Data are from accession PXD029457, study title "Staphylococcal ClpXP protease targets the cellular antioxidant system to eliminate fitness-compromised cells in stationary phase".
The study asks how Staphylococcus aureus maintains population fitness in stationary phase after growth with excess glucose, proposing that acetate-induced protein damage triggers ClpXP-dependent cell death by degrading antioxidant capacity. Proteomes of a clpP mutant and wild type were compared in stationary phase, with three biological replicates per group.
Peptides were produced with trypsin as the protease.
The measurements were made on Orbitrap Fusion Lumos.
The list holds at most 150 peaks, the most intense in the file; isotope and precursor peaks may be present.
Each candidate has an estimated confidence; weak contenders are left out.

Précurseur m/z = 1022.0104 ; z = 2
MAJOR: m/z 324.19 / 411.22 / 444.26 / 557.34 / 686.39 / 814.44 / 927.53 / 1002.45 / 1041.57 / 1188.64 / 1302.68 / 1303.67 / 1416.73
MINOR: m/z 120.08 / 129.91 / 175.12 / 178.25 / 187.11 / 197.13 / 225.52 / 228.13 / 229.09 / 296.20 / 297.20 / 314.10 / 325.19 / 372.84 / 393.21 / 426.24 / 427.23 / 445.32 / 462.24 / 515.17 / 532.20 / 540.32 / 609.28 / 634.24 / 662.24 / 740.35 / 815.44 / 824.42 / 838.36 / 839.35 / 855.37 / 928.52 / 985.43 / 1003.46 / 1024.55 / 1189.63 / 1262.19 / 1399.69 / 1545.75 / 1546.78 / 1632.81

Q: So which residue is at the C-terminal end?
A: Arginine [R].

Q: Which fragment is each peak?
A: 175.12 y1 +R | 444.26 y4 +PTA | 557.34 y5 +L | 686.39 y6 +E | 814.44 y7 +Q | 927.53 y8 +I | 1041.57 y9 +N | 1188.64 y10 +F | 1302.68 y11 +N | 1416.73 y12 +N | 1545.75 y13 +E | 1632.81 y14 +S | 324.19 b3 +(-17.03)-QLV | 411.22 b4 +S | 855.37 b8 | 1002.45 b9 +F | 426.24 y4-18 | 427.23 y4-17 | 540.32 y5-17 | 1024.55 y9-17 | 1399.69 y12-17 | 393.21 b4-18 | 609.28 b6-18 | 838.36 b8-17 | 985.43 b9-17 | 197.13 a2 | 296.20 a3 | 187.11 int. VS | 228.13 int. NI | 229.09 int. NN | 120.08 immonium F | 297.20 a3 M+1 | 325.19 b3 M+1 | 815.44 y7 M+1 | 1003.46 b9 M+1

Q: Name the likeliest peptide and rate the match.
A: (-17.03)-QLVSSENNFNIQELPTAR (confident)

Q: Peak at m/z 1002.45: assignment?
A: The identity of the m/z 1002.45 peak is b9: the first 9 residues (QLVSSENNF), charge 1+.

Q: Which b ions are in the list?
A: b3, b4, b8 and b9.

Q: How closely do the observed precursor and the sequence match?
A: Error in ppm: -0.3 (calculated m/z 1022.0107).